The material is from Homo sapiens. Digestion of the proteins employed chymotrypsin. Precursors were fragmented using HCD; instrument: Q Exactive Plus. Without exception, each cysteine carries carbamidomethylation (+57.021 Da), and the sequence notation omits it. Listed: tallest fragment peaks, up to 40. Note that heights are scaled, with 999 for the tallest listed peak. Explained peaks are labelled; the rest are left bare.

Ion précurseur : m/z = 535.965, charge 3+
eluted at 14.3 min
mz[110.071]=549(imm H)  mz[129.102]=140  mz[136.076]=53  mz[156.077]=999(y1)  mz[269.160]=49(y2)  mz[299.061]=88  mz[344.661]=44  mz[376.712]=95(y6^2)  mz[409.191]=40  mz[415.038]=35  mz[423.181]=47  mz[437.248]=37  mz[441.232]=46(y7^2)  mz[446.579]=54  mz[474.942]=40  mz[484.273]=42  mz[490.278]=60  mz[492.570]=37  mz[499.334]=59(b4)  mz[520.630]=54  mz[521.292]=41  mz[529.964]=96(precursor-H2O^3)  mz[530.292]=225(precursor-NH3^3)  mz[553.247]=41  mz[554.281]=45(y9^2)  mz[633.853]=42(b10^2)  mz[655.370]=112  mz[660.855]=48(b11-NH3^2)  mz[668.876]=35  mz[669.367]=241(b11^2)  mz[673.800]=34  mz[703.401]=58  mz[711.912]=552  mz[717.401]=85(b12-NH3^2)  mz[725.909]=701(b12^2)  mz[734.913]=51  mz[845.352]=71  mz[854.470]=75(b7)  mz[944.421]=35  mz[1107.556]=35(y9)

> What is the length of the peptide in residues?
A total of 13 residues.

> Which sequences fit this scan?
RTLKPEEQRQALH - 0.99

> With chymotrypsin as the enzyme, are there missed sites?
Missed sites: 2, after L3 and L12.

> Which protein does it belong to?
Plectin (PLEC, Q15149), residues 1052 to 1064.

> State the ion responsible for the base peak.
The peak at m/z 156.077 is assigned to y1, which represents the last residue (H), charge 1+.